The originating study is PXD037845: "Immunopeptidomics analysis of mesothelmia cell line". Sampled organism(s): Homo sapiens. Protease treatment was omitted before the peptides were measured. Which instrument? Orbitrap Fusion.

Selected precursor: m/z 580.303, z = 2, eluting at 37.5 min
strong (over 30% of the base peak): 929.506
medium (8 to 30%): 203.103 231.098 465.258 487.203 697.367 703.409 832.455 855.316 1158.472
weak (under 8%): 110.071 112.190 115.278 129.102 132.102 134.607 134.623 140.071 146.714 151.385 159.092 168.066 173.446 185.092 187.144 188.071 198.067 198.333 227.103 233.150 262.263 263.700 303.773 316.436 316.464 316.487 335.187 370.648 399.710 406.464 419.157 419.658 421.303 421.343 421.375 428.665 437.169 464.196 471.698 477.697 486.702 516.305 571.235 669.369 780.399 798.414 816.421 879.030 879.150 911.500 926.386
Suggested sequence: TEPENRSLTI (0.99)
Monoisotopic mass: 1158.5881 Da
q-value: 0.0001
Protein: E3 ubiquitin-protein ligase PPP1R11 (PPP1R11, O60927)
Organism: Homo sapiens
Neutral mass: 1158.591 Da
Stretches of unproven order: T1-E2, R6-L8
Fragment annotation: y1 (132.102), a2 (203.103), internal EP (227.103), b2 (231.098), y2 (233.150), y8^2 (465.258), b5 (571.235), internal PENRSL (697.367), y6 (703.409), y7 (832.455), y8-18 (911.500), y8 (929.506)